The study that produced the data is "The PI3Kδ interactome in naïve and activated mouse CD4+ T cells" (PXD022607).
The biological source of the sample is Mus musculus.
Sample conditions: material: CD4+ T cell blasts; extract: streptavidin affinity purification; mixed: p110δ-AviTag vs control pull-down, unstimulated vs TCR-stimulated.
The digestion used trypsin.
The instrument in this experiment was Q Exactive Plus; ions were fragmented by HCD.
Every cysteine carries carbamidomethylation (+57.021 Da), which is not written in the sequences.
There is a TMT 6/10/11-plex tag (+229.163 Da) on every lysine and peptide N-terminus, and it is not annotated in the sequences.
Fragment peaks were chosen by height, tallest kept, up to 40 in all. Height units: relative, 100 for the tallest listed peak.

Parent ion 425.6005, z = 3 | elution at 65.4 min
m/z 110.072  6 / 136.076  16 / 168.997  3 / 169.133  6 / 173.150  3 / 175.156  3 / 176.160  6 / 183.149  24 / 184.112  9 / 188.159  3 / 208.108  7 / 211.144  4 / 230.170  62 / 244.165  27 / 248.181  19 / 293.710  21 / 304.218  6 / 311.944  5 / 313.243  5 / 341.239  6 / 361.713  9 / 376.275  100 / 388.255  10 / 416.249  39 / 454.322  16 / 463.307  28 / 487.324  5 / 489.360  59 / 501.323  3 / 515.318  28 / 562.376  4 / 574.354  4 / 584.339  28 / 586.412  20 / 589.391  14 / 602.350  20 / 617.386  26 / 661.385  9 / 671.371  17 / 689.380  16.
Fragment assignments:
y1: 376.275
y2: 489.360
y3: 586.412
y3++: 293.710
b1: 416.249
b2: 515.318
b3: 602.350
b4: 689.380
b3-H2O: 584.339
b4-H2O: 671.371
a1: 388.255
a2: 487.324
a3: 574.354
a4: 661.385
int(PL-CO): 183.149
int(PL): 211.144
cleaved tag: 230.170
Best hit: WVSSPLK (near certain, 99%)
PTMs: only the fixed ones
Formula: C55[13C]8H101N11[15N]2O14
Observed mass: 1273.780 Da